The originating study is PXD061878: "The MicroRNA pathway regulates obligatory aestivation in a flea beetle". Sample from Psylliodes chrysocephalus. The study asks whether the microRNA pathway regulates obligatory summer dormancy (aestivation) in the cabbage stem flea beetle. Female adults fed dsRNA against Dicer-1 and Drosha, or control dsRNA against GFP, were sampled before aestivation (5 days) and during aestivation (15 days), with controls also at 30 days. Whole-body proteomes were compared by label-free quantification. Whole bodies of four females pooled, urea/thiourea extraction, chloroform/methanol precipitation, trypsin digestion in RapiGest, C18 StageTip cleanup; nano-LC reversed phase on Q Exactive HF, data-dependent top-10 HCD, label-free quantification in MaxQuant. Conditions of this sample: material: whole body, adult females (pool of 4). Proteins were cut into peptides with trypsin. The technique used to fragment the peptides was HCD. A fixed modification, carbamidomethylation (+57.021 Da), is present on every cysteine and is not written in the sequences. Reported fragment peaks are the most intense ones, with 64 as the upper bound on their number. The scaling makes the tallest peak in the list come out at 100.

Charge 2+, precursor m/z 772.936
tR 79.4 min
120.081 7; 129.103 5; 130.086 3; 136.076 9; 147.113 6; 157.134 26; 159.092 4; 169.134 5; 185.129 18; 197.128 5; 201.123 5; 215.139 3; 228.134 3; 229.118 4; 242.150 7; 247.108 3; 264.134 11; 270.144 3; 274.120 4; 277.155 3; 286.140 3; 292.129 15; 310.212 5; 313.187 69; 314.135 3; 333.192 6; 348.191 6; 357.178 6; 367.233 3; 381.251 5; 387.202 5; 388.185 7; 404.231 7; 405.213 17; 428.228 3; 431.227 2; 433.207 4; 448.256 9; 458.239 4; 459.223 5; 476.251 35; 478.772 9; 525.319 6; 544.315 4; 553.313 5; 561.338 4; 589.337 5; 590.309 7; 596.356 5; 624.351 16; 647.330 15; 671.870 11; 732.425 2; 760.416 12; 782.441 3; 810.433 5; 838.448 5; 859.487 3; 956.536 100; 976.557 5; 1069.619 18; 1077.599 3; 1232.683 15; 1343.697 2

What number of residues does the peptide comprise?
It contains 13 residues.

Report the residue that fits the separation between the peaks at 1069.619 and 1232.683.
That is a gap of 163.064, so it matches tyrosine (Y) (residue mass 163.063).

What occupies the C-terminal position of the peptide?
K, that is, lysine.

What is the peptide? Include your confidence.
AIQYLPVLGWAWK, 99%

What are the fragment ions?
956.536 [y8], 313.187 [b3], 476.251 [b4], 157.134 [a2], 1069.619 [y9], 185.129 [b2], 405.213 [int(IQY)], 624.351 [int(PVLGWA)], 1232.683 [y10], 647.330 [y5], 292.129 [int(QY)], 760.416 [y6], 264.134 [int(QY-28)], 448.256 [a4], 136.076 [imm(Y)], 478.772 [y8^2], 404.231 [y3], 590.309 [y4], 242.150 [int(IQ)], 333.192 [y2], 147.113 [y1], 553.313 [int(PVLGW)], 169.134 [int(PV-28)], 197.128 [int(PV)], 459.223 [b4-17], 310.212 [int(LPV)], 589.337 [b5], 387.202 [y3-17], 129.103 [y1-18], 561.338 [a5], 159.092 [imm(W)], 458.239 [b4-18], 367.233 [int(PVLG)], 859.487 [y7], 277.155 [int(YL)], 428.228 [int(LGWA)], 130.086 [y1-17]

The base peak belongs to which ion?
m/z 956.536, ion y8, the last 8 residues (PVLGWAWK), charge 1+.

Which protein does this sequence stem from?
Phospholipid/glycerol acyltransferase domain-containing protein (PSYICH_LOCUS5858, A0A9P0GCU9), residues 128 to 140.